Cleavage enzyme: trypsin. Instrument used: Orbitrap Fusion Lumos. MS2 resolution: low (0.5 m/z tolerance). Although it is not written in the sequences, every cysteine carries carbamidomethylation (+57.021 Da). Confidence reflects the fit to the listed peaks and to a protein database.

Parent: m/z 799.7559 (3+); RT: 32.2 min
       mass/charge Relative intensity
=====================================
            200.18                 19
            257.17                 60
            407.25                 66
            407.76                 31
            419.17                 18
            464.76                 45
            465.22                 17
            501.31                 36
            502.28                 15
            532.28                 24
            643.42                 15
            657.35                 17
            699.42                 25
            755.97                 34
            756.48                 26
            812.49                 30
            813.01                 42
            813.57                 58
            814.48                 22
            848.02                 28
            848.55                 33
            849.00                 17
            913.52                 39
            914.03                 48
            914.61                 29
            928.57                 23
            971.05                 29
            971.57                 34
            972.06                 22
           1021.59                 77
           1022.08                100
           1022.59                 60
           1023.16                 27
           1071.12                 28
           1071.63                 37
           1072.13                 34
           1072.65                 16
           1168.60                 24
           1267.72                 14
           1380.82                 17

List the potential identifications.
1. GAQVTDMAIIIVAADDGVRPQTR	99%

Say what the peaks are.
b3 257.17
y7 2+ 407.25
y8 2+ 464.76
y4 501.31
y4 isotope 502.28
y5 657.35
y13 2+ 699.42
y14 2+ 755.97
y6 756.48
y15 2+ 812.49
y7 813.57
y7 isotope 814.48
y16 2+ 848.02
y17 2+ 913.52
y8 928.57
y18 2+ 971.05
y19 2+ 1021.59
y20 2+ 1071.12
y11-NH3 1168.60
y12-NH3 1267.72
y13-NH3 1380.82

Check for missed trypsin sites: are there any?
There are none.

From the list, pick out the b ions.
b3.